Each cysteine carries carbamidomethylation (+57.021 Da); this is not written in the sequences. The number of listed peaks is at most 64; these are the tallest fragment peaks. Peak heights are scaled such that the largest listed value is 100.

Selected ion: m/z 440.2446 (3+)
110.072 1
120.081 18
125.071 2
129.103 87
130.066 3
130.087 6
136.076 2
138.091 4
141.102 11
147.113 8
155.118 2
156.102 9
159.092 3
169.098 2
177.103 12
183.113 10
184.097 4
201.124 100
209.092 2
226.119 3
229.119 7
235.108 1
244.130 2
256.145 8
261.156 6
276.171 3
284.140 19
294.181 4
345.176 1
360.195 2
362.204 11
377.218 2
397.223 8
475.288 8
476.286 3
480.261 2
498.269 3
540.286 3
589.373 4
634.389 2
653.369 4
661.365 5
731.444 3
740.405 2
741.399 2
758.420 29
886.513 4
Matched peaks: 120.081 immonium F; 129.103 y1-H2O; 130.087 y1-NH3; 147.113 y1; 159.092 immonium W; 201.124 a2; 229.119 b2; 244.130 y2-NH3; 256.145 int PW-CO; 261.156 y2; 276.171 int FK; 284.140 int PW; 345.176 y3-NH3; 362.204 y3; 397.223 int PWL; 475.288 y4; 498.269 int PWLT; 661.365 y5; 740.405 y6-H2O; 741.399 y6-NH3; 758.420 y6; 886.513 y7
Proposed peptide: DLGFKPWLTNK [very strong]
Formula: C63H95N15O16; Precursor error: +2.9 ppm; Backbone bonds with an ion: 8 of 10; From protein: Peptidase M42 family protein (TPE_1889, S6A0T8); Location: 50-60; Precursor neutral mass: 1317.712 Da

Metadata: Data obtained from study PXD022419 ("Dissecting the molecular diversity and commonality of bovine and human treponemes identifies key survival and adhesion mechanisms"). Proteins were subjected to digestion with trypsin. Instrument: Q Exactive.